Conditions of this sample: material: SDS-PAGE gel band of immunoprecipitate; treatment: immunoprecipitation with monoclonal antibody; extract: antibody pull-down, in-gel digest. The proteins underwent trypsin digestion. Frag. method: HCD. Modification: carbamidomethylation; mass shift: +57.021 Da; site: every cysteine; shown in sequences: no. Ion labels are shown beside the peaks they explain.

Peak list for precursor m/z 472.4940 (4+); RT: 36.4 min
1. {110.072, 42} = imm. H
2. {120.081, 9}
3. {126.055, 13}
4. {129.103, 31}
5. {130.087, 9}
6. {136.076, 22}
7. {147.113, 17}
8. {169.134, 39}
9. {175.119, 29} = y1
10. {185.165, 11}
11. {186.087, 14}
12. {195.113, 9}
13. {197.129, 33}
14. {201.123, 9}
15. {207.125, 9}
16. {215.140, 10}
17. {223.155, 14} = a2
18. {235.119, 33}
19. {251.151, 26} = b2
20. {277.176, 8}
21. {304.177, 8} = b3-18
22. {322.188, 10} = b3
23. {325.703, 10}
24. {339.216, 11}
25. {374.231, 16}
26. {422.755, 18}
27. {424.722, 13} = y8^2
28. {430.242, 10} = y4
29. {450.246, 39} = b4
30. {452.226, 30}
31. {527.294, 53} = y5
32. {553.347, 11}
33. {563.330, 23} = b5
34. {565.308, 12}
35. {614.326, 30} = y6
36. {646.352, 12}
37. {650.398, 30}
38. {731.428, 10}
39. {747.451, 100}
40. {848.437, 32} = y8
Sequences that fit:
1) HLAQLM(ox)ESIPHSPGPTR | 0.99
Formula: C81H131N25O25S
Bond coverage: 9 of 16
Protein's organism: Homo sapiens
Measured neutral mass: 1885.947 Da